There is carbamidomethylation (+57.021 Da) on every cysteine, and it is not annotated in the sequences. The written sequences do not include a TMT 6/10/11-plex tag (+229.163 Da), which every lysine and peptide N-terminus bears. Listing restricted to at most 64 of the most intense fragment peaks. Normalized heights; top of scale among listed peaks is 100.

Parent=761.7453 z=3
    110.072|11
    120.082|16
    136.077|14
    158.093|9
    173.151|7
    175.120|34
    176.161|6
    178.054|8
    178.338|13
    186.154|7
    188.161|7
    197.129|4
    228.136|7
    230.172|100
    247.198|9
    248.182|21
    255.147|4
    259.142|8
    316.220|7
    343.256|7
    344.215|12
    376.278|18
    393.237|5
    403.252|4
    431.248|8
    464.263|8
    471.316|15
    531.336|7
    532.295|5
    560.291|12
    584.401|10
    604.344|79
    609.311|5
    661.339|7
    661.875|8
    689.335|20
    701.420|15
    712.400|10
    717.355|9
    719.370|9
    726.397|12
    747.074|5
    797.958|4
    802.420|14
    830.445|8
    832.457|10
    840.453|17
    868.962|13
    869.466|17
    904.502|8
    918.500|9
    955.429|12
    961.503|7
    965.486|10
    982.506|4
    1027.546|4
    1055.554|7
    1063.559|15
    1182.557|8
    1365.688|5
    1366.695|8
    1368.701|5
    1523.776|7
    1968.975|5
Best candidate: NSEELYKEIDGVATTR
Certainty: confident, 99%
Elemental formula: C93[13C]8H165N23[15N]2O34; Theoretical neutral mass: 2282.2160 Da; Error: -0.8 ppm; Share of listed intensity explained: 59%; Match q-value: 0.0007; Source protein: Receptor-type tyrosine-protein phosphatase delta (PTPRD, P23468); Organism: Homo sapiens; Order not shown by the fragments: A13-T15
Ions assigned: 230.172 is whole tag, 604.344 is y(6), 175.120 is y(1), 689.335 is b(4), 840.453 is b(10)++, 869.466 is b(11)++ iso1, 802.420 is b(5), 136.077 is immonium Y, 868.962 is b(11)++, 726.397 is b(8)++, 344.215 is b(1), 560.291 is b(3), 832.457 is y(8), 965.486 is b(6), 158.093 is y(1)-NH3, 719.370 is y(7), 918.500 is b(12)++, 661.875 is b(7)++, 259.142 is y(2)-NH3, 431.248 is b(2), 661.339 is a(4), 961.503 is y(9), 316.220 is a(1), 228.136 is GVA internal, 532.295 is a(3), 797.958 is y(12)++, 403.252 is a(2)

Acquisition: Organisms in this study: Homo sapiens and Rattus norvegicus. The peptides result from digestion with trypsin. Precursors were fragmented using HCD; instrument: Orbitrap Fusion Lumos.